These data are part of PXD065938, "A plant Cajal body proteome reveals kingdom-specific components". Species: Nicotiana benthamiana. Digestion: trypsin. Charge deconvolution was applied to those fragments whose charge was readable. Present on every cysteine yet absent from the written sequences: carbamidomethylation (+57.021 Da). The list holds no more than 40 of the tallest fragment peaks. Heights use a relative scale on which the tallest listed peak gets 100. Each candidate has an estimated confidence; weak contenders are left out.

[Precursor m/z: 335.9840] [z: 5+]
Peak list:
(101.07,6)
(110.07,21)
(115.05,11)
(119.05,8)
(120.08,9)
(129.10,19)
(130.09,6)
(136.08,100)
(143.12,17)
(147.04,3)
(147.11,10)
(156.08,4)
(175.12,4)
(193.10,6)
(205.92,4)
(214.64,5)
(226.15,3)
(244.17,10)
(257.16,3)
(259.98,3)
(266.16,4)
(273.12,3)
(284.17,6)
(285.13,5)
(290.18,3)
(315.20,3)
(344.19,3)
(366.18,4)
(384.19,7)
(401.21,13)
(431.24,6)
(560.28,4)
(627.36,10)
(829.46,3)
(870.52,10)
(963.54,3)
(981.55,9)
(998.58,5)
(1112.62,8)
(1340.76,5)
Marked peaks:
147.11	y1+
284.17	y2+
431.24	y3+
870.52	y7+
998.58	y8+
1112.62	y10+
257.16	b2+
344.19	b3+
401.21	b4+
129.10	y1-H2O+
130.09	y1-NH3+
266.16	y2-H2O+
981.55	y8-NH3+
120.08	b2-H2O++
384.19	b4-NH3+
115.05	int. GG
226.15	int. KP
273.12	int. QSG
285.13	int. FH
101.07	imm(Q)
110.07	imm(H)
136.08	imm(Y)
Sequences that fit: {"KQSGYGGQTKPIFHK": "99%"}
Formula: C76H118N22O21; Precursor mass error: -0.3 ppm; Share of listed intensity explained: 73%; Bond coverage: 9 of 14; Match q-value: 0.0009; Source protein: 60S ribosomal protein L44-like (LOC104219623, A0A1U7VKU7); Position in protein: 69-83; Neutral mass: 1674.884 Da; Stretches of unproven order: K1-Q2, T9-I12